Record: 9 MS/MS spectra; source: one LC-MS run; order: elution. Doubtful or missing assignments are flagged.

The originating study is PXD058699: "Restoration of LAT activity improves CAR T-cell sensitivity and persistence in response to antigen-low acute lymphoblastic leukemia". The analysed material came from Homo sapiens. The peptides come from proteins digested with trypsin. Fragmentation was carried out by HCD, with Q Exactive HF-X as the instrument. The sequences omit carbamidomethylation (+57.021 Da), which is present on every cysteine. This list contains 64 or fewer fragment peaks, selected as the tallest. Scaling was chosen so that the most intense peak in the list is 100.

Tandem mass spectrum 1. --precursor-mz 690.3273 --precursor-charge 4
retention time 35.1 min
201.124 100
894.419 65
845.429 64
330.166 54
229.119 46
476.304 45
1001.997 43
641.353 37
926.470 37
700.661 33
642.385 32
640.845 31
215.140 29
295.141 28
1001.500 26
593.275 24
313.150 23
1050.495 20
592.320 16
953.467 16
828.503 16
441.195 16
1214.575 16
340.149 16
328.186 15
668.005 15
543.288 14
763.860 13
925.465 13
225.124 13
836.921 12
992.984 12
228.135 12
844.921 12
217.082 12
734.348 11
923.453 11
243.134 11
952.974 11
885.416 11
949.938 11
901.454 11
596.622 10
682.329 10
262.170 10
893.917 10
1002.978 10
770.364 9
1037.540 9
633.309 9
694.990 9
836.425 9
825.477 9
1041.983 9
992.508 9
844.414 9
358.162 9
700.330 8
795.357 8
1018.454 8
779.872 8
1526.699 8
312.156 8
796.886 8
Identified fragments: 476.304 y4, 1018.454 y8, 894.419 y15++, 596.622 y15+++, 1050.495 y18++, 700.661 y18+++, 734.348 y19+++, 201.124 b2, 330.166 b3, 262.170 y2-H2O, 845.429 y15-H3PO4++, 885.416 y15-H2O++, 949.938 y16-NH3++, 952.974 y17-H3PO4++, 1001.500 y18-H3PO4++, 1041.983 y18-NH3++, 312.156 b3-H2O, 953.467 b9-H2O, 215.140 int(LE-CO), 217.082 int(DT), 225.124 int(LE-H2O), 229.119 int(LD), 243.134 int(LE), 295.141 int(PSQ-H2O), 313.150 int(PSQ), 340.149 int(ELD-H2O), 358.162 int(ELD), 1001.997 y18-H3PO4++ iso1
Best hit: SLELDTPSQPVNNHHAHSHT[+79.9663]PVEK[+4.0251] [60%] / SLELDTPSQPVNNHHAHS[+79.9663]HTPVEK[+4.0251] [30%]
Taxon: Homo sapiens

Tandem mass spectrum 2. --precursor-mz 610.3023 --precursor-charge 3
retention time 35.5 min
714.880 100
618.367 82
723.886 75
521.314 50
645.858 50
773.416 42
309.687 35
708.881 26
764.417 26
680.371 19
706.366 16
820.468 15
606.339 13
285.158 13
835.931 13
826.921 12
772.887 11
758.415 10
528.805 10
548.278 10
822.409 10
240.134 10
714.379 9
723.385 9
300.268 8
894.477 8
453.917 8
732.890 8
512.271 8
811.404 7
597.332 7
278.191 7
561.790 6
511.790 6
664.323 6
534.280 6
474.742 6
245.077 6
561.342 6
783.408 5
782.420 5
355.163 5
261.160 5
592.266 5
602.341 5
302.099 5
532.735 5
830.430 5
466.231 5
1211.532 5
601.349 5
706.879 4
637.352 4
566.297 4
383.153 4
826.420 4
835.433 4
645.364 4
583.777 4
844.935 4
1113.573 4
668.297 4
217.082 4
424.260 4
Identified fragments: 424.260 y4, 521.314 y5, 261.160 y5++, 618.367 y6, 309.687 y6++, 894.477 y8, 528.805 y9++, 597.332 y10++, 645.858 y11++, 822.409 y14++, 285.158 b3, 532.735 b9++, 1211.532 b10, 637.352 y11-NH3++, 680.371 y12-H3PO4++, 723.886 y13-H3PO4++, 773.416 y14-H3PO4++, 355.163 b4-NH3
Best hit: ANVSS[+79.9663]PHR[+6.0201]EFPPATAR[+6.0201] [99%]
Modified residues: phosphorylation on S5, a heavy SILAC label on R8 and a heavy SILAC label on R16 | Bonds covered: 10 of 15 | Taxon: Homo sapiens | Order taken from the database: A1-N2, S4-S5, A13-R16

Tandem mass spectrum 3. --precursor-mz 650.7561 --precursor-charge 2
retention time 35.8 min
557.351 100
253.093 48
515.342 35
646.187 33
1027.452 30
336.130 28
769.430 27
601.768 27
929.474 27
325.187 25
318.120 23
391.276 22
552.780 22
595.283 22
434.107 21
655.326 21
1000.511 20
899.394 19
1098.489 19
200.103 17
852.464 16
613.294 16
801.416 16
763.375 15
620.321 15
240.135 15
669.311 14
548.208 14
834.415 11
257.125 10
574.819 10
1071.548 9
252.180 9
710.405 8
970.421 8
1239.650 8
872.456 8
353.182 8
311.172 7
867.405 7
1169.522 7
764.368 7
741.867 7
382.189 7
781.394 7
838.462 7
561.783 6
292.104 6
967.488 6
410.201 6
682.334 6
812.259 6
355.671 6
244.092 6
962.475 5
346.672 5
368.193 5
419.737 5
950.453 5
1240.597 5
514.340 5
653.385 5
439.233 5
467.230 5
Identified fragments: 391.276 y3, 655.326 y5, 867.405 y7, 253.093 b2, 434.107 b3, 646.187 b5, 557.351 y5-H3PO4, 769.430 y7-H3PO4, 336.130 b3-H3PO4, 548.208 b5-H3PO4, 812.259 b7-H3PO4, 601.768 p-H3PO4++
Best hit: HDT[+79.9663]PDPS[+79.9663]PLR[+6.0201] [55%]

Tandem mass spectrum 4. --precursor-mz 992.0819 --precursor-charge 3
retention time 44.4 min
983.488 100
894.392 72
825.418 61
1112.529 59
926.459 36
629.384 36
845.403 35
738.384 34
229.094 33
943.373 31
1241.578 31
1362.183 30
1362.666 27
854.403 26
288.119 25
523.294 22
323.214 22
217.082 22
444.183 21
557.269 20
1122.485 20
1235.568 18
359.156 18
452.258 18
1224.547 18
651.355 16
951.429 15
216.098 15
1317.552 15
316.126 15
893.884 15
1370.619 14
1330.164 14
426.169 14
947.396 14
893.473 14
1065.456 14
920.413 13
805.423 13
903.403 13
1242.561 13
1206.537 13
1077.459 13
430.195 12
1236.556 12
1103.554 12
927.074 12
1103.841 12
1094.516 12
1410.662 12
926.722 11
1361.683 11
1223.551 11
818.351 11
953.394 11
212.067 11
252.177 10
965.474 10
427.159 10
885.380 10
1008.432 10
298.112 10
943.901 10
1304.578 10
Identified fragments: 252.177 y2, 323.214 y3, 452.258 y4, 523.294 y5, 651.355 y6, 738.384 y7, 825.418 y8, 926.459 y9, 983.488 y10, 1112.529 y11, 1241.578 y12, 1370.619 y13, 217.082 b2, 288.119 b3, 359.156 b4, 430.195 b5, 951.429 b10, 1008.432 b11, 1065.456 b12, 1122.485 b13, 1235.568 b14, 965.474 y10-H2O, 1094.516 y11-H2O, 1223.551 y12-H2O, 1224.547 y12-NH3, 1304.578 b15-H3PO4, 818.351 b18-H3PO4++, 947.396 b20-H3PO4++, 216.098 int(SQ)
Best hit: SEAAAPHTDAGGGLS[+79.9663]SDEEEGTSSQAEAAR[+6.0201] [50%] / SEAAAPHTDAGGGLSS[+79.9663]DEEEGTSSQAEAAR[+6.0201] [50%]
Taxon: Homo sapiens

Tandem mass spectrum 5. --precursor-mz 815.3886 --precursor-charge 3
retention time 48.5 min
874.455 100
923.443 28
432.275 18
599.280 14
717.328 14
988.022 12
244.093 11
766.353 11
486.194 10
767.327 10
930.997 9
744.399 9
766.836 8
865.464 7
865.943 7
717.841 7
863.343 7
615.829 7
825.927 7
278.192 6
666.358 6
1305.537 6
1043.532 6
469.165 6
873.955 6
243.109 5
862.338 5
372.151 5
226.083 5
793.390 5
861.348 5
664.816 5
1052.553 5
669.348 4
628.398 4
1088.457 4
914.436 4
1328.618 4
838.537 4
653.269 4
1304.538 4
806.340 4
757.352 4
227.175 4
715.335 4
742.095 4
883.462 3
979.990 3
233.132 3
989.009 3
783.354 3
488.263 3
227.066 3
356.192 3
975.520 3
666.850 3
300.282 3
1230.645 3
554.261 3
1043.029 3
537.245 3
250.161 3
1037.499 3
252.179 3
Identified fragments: 1328.618 y12, 664.816 y12++, 715.335 y13++, 793.390 y15++, 923.443 y17++, 979.990 y18++, 244.093 b2, 372.151 b3, 486.194 b4, 599.280 b5, 975.520 y9-H3PO4, 488.263 y9-H3PO4++, 1230.645 y12-H3PO4, 615.829 y12-H3PO4++, 666.358 y13-H3PO4++, 744.399 y15-H3PO4++, 825.927 y16-H3PO4++, 874.455 y17-H3PO4++, 914.436 y17-H2O++, 930.997 y18-H3PO4++, 988.022 y19-H3PO4++, 226.083 b2-H2O, 227.066 b2-NH3, 469.165 b4-NH3, 243.109 int(QN), 356.192 int(QNL)
Best hit: DQQNLPYGVTPASPSGHS[+79.9663]QGR[+6.0201]R[+6.0201] [35%] / DQQNLPYGVTPASPS[+79.9663]GHSQGR[+6.0201]R[+6.0201] [30%] / DQQNLPYGVTPAS[+79.9663]PSGHSQGR[+6.0201]R[+6.0201] [20%]
Taxon: Homo sapiens

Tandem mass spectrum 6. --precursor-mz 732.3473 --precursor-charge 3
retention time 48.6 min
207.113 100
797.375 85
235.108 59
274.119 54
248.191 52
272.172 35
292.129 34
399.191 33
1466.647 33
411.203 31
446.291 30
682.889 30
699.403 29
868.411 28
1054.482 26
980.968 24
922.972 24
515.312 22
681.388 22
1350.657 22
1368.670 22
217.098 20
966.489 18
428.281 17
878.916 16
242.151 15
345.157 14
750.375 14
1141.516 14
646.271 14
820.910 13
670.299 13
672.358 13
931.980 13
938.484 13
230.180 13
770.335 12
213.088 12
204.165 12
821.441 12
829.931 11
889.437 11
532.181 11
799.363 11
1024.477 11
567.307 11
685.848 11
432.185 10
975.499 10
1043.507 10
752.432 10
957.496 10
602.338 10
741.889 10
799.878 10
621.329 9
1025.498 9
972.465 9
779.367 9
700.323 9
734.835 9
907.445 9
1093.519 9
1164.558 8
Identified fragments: 248.191 y2, 446.291 y4, 700.323 y6, 797.375 y7, 399.191 y7++, 868.411 y8, 1054.482 y10, 1141.516 y11, 1466.647 y14, 878.916 y17++, 980.968 y19++, 1024.477 y20++, 235.108 b2, 292.129 b3, 230.180 y2-H2O, 428.281 y4-H2O, 515.312 y5-H3PO4, 699.403 y7-H3PO4, 779.367 y7-H2O, 1368.670 y14-H3PO4, 829.931 y17-H3PO4++, 931.980 y19-H3PO4++, 975.499 y20-H3PO4++, 217.098 b2-H2O, 274.119 b3-H2O, 207.113 a2, 204.165 int(AK[+4.0251])
Best hit: FSGFSAK[+4.0251]PNNSGEAPSS[+79.9663]PTPK[+4.0251] [85%] / FSGFSAK[+4.0251]PNNSGEAPSSPT[+79.9663]PK[+4.0251] [5%]
Modified residues: a SILAC label on K7, phosphorylation on S17 and a SILAC label on K21 | Bonds covered: 12 of 20 | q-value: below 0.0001 | Taxon: Homo sapiens | Order taken from the database: S5-K7, P8-N10, G12-E13, S16-S17, P18-T19, P20-K21

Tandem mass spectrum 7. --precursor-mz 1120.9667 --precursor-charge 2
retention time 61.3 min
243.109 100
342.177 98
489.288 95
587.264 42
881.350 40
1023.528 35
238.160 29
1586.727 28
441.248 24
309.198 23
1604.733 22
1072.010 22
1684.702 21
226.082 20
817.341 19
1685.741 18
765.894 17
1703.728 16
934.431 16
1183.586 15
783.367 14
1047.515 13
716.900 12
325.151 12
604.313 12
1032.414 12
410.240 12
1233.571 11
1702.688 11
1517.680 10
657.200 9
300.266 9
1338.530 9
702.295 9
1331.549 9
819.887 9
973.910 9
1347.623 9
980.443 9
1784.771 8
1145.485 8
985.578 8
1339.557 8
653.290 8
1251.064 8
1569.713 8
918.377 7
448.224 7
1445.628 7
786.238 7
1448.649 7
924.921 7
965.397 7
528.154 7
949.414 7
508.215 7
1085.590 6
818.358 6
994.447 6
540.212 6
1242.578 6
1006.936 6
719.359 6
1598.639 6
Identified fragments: 238.160 y2, 309.198 y3, 587.264 y5, 702.295 y6, 918.377 y8, 1032.414 y9, 1145.485 y10, 1331.549 y12, 1445.628 y13, 817.341 y15++, 243.109 b2, 342.177 b3, 441.248 b4, 489.288 y5-H3PO4, 604.313 y6-H3PO4, 934.431 y9-H3PO4, 1047.515 y10-H3PO4, 1233.571 y12-H3PO4, 1347.623 y13-H3PO4, 1448.649 y14-H3PO4, 1702.688 y16-H3PO4, 226.082 b2-NH3, 325.151 b3-NH3
Best hit: NQVVS[+79.9663]STNGELNTDDPT[+79.9663]AGR[+6.0201] [60%] / NQVVSS[+79.9663]TNGELNTDDPT[+79.9663]AGR[+6.0201] [35%] / NQVVSST[+79.9663]NGELNTDDPT[+79.9663]AGR[+6.0201] [5%]

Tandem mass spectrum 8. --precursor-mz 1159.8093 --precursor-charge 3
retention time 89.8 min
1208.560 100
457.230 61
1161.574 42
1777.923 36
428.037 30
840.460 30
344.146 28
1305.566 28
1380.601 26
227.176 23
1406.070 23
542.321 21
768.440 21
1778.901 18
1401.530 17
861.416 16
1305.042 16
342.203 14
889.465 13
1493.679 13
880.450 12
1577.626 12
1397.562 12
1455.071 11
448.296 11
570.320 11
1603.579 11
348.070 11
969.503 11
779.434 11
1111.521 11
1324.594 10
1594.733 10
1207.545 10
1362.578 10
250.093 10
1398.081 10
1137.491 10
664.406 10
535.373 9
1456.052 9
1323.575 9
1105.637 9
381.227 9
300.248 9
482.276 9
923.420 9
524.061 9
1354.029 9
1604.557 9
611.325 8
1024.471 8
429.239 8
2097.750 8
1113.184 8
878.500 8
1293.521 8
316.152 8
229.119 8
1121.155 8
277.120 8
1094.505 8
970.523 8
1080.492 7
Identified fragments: 381.227 y3, 482.276 y4, 611.325 y5, 861.416 y7, 1024.471 y8, 1111.521 y9, 1208.560 y10, 1323.575 y11, 1380.601 y12, 1493.679 y13, 1594.733 y14, 923.420 y17++, 1354.029 y24++, 227.176 b2, 342.203 b3, 457.230 b4, 570.320 b5, 1305.566 y11-H2O, 1362.578 y12-H2O, 1137.491 y21-H3PO4++, 1305.042 y24-H3PO4++, 542.321 a5, 229.119 int(LD), 316.152 int(DIS), 344.146 int(LDD)
Best hit: LLDDISNGYDDS[+79.9663]EDGGHTLGDPSYSYETTEK[+4.0251] [85%]
Modified residues: phosphorylation on S12 and a SILAC label on K31 | Bonds covered: 17 of 30 | Taxon: Homo sapiens | Order taken from the database: S6-N7, G8-D14, G15-H17, S25-Y26, T29-K31

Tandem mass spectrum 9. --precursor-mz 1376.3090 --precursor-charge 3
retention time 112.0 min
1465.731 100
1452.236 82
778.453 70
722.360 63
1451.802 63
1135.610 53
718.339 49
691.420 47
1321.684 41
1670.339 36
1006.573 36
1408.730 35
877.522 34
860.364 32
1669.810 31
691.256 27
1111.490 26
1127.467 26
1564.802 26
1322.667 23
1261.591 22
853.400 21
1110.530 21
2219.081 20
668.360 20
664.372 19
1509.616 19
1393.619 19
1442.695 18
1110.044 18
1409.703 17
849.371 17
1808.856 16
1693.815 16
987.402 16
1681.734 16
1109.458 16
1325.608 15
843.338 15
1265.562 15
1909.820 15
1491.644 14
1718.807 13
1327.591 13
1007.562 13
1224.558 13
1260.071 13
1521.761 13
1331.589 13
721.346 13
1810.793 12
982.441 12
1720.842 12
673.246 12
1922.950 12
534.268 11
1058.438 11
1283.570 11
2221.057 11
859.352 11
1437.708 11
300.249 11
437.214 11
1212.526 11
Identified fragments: 691.420 y7, 778.453 y8, 877.522 y9, 1006.573 y10, 1135.610 y11, 1321.684 y12, 1408.730 y13, 1465.731 y14, 1564.802 y15, 1693.815 y16, 1808.856 y17, 2219.081 y21, 1110.044 y21++, 1718.807 y32++, 691.256 b7, 859.352 b9, 987.402 b10, 1058.438 b11, 1331.589 b25++, 1521.761 y29-H3PO4++, 1669.810 y32-H3PO4++, 673.246 b7-H2O, 1127.467 b12-H3PO4, 2221.057 b22-H3PO4
Best hit: SSQDGDTPAQAS[+79.9663]PPEEK[+4.0251]VPAELDEVGSWEEVSPATAAVR[+6.0201] [90%]
Modified residues: phosphorylation on S12, a SILAC label on K17 and a heavy SILAC label on R39 | Bonds covered: 16 of 38 | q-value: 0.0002 | Taxon: Homo sapiens | Order taken from the database: S1-T7, P8-A9, S12-V18, P19-L22, P33-R39